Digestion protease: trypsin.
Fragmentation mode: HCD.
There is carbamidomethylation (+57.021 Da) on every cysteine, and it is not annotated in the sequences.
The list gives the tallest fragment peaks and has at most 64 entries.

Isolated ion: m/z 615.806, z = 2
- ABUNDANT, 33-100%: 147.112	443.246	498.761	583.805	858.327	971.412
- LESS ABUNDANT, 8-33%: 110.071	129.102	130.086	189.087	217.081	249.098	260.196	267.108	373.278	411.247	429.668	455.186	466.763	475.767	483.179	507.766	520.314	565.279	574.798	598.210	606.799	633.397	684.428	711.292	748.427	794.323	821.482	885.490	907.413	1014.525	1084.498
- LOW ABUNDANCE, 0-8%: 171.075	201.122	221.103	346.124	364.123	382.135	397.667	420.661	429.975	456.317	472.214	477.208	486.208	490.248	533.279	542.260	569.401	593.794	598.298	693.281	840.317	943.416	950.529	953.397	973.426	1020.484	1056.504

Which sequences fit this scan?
{"TDEHDLM(+15.99)LLK": "99%"}

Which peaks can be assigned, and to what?
y1: 147.11
y2: 260.20
y3: 373.28
y4: 520.31
y5: 633.40
y6: 748.43
y7: 885.49
y7^2+: 443.25
y8: 1014.53
y8^2+: 507.77
y9^2+: 565.28
b2: 217.08
b3: 346.12
b4: 483.18
b5: 598.21
b6: 711.29
b7: 858.33
b7^2+: 429.67
b8: 971.41
b8^2+: 486.21
b9: 1084.50
y1-18: 129.10
y1-17: 130.09
y4-64: 456.32
y5-64: 569.40
y6-64: 684.43
y7-64: 821.48
y7-64^2+: 411.25
y8-64: 950.53
y8-64^2+: 475.77
y8-18^2+: 498.76
y9-64^2+: 533.28
b6-18: 693.28
b7-18: 840.32
b7-18^2+: 420.66
b8-64: 907.41
b8-18: 953.40
b8-18^2+: 477.21
a2: 189.09
a4: 455.19
a8: 943.42
a9: 1056.50
precursor-64^2+: 583.81
precursor-18^2+: 606.80
internal EH-18: 249.10
internal EH: 267.11
internal DEH-18: 364.12
internal DEH: 382.14
imm(H): 110.07

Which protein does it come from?
Kallikrein-10 (KLK10, O43240), residues 133 to 142.